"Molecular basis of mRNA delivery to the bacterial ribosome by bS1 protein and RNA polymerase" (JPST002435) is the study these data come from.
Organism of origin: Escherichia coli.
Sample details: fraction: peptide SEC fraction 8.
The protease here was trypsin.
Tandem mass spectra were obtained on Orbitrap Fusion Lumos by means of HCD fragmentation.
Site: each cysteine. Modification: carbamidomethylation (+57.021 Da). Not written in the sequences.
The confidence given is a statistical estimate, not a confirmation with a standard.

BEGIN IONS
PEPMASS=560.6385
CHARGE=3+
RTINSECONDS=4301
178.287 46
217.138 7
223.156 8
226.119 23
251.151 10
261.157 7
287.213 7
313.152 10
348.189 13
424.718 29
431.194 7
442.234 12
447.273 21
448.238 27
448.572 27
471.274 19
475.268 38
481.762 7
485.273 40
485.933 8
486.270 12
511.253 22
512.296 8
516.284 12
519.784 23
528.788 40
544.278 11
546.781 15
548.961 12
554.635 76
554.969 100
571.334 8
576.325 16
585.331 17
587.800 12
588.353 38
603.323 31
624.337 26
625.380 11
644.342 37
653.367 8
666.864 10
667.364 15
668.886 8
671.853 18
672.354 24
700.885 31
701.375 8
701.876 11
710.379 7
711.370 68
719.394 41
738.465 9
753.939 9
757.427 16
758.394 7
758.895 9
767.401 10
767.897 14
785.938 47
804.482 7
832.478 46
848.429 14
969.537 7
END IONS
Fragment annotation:
554.969  precursor-H2O(3+)+i
554.635  precursor-H2O(3+)
711.370  y6
832.478  b7
719.394  b6
528.788  b9(2+)
485.273  b8(2+)
475.268  b4
588.353  b5
603.323  y10(2+)
424.718  y7(2+)
448.572  y11(3+)+i
448.238  y11(3+)
624.337  y5
672.354  y11(2+)+i
519.784  b9-H2O(2+)
511.253  y4
447.273  a4
671.853  y11(2+)
585.331  b10(2+)
576.325  b10-H2O(2+)
667.364  b11(2+)+i
546.781  y9(2+)
848.429  y7
767.897  b13(2+)+i
348.189  y3
486.270  y12(3+)+i
251.151  int(LH)
666.864  b11(2+)
767.401  b13(2+)
758.895  b13-H2O(2+)+i
223.156  int(LH-CO)
485.933  y12(3+)
710.379  b12(2+)
804.482  a7
758.394  b13-H2O(2+)
261.157  y2
969.537  b8
Putative peptide: [Gln->pyro-Glu]-QLLHLMIHSLYSNK [0.99]
Modifications: cyclisation to pyroglutamate on the N-terminus
Error: +4.3 ppm
Bond coverage: 12 of 13
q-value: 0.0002
From protein: Chaperone protein HtpG (htpG, P0A6Z5)
Taxon: Escherichia coli